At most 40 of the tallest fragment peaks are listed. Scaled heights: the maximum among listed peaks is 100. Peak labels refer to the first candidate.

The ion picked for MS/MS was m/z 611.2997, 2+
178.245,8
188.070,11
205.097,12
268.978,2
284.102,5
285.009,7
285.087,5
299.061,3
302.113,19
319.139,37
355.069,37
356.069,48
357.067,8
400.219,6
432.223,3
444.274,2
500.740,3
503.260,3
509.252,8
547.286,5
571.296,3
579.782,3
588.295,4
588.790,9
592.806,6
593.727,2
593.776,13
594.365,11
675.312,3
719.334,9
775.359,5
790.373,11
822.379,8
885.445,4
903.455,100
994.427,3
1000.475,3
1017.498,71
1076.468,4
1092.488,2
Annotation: 205.10 is y1 | 302.11 is y2-NH3 | 319.14 is y2 | 400.22 is b4 | 432.22 is y3 | 500.74 is b10-NH3++ | 503.26 is y4 | 509.25 is b10++ | 547.29 is b5 | 675.31 is y6 | 719.33 is b7 | 790.37 is b8 | 822.38 is y7 | 885.45 is b9-H2O | 903.46 is b9 | 994.43 is y9 | 1000.48 is b10-NH3 | 1017.50 is b10 | 1076.47 is y10-NH3
Matches:
1. KVGDFGDAINW 0.99
Elemental formula: C56H80N14O17
Mass error: +1.8 ppm
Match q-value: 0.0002
Observed mass: 1220.585 Da
Residues whose order the peaks leave open: K1-V2, G3-D4, G6-D7

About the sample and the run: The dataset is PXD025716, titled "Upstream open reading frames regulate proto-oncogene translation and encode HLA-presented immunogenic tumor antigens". Sample origin: Homo sapiens. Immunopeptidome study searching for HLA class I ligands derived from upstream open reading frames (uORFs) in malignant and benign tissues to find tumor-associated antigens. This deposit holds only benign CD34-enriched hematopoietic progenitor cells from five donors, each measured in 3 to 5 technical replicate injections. Experimental condition: material: CD34-enriched hematopoietic progenitor cells from mobilized blood; clinical group: benign (no hematological malignancy); extract: HLA class I peptides (W6/32 immunoaffinity); method: nano-LC-MS/MS, Orbitrap Fusion Lumos, CID, positive. Prep note: protease digestion skipped. The fragments were produced by CID.